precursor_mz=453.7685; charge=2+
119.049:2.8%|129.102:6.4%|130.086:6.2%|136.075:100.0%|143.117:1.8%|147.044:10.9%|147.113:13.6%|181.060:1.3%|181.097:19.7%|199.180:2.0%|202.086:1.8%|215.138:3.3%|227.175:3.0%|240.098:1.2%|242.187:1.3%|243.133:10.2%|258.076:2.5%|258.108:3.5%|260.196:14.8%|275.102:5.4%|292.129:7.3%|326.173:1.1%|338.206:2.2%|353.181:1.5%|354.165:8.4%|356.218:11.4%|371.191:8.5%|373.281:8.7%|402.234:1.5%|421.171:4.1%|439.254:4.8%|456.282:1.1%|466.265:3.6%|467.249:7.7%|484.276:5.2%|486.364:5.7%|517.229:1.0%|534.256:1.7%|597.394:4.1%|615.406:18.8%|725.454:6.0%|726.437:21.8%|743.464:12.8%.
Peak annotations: 147.113 y1; 260.196 y2; 373.281 y3; 486.364 y4; 615.406 y5; 743.464 y6; 292.129 b2; 421.171 b3; 534.256 b4; 129.102 y1-H2O; 130.086 y1-NH3; 242.187 y2-H2O; 597.394 y5-H2O; 725.454 y6-H2O; 726.437 y6-NH3; 275.102 b2-NH3; 517.229 b4-NH3; 199.180 internal LL-CO; 215.138 internal EL-CO; 227.175 internal LL; 240.098 internal QE-H2O; 243.133 internal EL; 258.108 internal QE; 338.206 internal ELL-H2O; 353.181 internal QEL-H2O; 356.218 internal ELL; 371.191 internal QEL; 484.276 internal QELL; 136.075 immonium Y
Ranked matches:
1) YQELLIK	almost certain, 99%
Mass error: +0.3 ppm; Backbone bonds with an ion: 6 of 6

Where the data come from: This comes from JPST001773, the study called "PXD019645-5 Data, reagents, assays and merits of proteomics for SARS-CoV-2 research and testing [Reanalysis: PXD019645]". The proteins underwent trypsin digestion. Measurements were performed with Orbitrap Fusion Lumos as the instrument.